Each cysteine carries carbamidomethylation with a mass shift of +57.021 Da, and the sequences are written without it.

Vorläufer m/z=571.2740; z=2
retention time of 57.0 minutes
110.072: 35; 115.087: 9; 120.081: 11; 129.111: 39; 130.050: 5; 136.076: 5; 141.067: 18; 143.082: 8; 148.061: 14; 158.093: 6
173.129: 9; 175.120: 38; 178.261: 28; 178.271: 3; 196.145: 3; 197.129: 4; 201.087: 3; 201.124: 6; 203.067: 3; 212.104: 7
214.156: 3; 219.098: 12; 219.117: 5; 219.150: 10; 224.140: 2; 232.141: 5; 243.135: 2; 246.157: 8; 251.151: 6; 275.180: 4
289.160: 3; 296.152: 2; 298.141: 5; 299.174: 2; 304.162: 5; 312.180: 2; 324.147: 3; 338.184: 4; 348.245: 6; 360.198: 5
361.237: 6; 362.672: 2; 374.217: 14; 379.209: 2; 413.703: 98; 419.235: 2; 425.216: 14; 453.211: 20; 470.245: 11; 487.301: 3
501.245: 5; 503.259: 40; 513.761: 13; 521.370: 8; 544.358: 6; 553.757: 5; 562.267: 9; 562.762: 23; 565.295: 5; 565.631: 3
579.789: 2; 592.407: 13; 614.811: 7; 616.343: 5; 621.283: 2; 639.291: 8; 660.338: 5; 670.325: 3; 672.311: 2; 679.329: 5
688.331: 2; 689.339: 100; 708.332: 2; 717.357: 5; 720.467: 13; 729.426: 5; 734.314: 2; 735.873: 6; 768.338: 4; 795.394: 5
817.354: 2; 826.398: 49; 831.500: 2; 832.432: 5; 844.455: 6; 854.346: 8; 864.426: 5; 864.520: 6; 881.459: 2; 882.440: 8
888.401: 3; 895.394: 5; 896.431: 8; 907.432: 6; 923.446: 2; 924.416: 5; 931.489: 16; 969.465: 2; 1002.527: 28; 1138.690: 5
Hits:
1. DSIHWEQAR [confident]
PTMs: none
Precursor mass error: +1.9 ppm
Intensity explained: 53%
Cleavages seen: 8 of 8
Measured neutral mass: 1140.533 Da
Order not shown by the fragments: none
Annotated peaks: 689.339 = y5+ | 413.703 = y6++ | 826.398 = y6+ | 503.259 = y4+ | 175.120 = y1+ | 110.072 = imm H | 562.762 = prec-NH3++ | 453.211 = b4+ | 374.217 = y3+ | 425.216 = a4+ | 513.761 = y8++ | 470.245 = y7++ | 173.129 = SI-CO internal | 562.267 = prec-H2O++ | 639.291 = b5+ | 246.157 = y2+ | 201.124 = SI internal | 251.151 = IH internal | 158.093 = y1-NH3+ | 298.141 = b3-H2O+ | 338.184 = SIH internal | 768.338 = b6+ | 324.147 = HW internal | 203.067 = b2+ | 621.283 = b5-H2O+ | 672.311 = y5-NH3+ | 296.152 = HW-CO internal

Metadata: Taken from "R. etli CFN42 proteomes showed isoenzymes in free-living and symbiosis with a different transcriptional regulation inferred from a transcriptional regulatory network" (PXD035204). Sample origin: Rhizobium etli CFN 42. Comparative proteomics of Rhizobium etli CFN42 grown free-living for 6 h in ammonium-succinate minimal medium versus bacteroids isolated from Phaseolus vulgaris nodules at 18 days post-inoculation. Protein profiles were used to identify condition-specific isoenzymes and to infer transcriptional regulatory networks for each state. Sample conditions: strain: CFN42; material: bacteroids from root nodules; setting: symbiosis with Phaseolus vulgaris; time: 18 days post-inoculation. Proteolysis: trypsin. Acquired on LTQ with HCD.